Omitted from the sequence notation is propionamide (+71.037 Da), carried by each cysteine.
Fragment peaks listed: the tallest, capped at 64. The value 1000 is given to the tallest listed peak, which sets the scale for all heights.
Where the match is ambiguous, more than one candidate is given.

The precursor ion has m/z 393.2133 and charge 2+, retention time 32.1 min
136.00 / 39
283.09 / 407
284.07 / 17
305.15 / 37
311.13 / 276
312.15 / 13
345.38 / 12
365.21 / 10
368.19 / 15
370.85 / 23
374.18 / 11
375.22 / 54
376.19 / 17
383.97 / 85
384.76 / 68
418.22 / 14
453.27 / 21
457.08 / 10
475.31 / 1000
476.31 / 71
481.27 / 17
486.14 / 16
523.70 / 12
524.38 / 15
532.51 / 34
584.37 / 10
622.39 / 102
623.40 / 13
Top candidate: YFGIASK - almost certain, 99%
Modified residues: none
Chemical formula: C38H56N8O10
Mass error: +0.1 ppm
Bond coverage: 3 of 6
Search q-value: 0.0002
Measured neutral mass: 784.412 Da
Assignments:
a2 283.09
y3 305.15
b2 311.13
prec-18^2 383.97
a4 453.27
y5 475.31
y5 isotope 476.31
b4 481.27
y6 622.39
y6 isotope 623.40

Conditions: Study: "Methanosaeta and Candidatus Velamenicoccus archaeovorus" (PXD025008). The sample: run type: fraction series; organism: Methanosaeta and Candidatus Velamenicoccus archaeovorus (enrichment culture); material: cells; medium: methanogenic medium with limonene as carbon source; extract: 10 000 S pellet (10kS cells); fraction: gel slice 02. Protease used: trypsin. Instrument: LTQ Orbitrap Velos (fragmentation by CID). The fragment scans are low resolution (about ±0.5 m/z).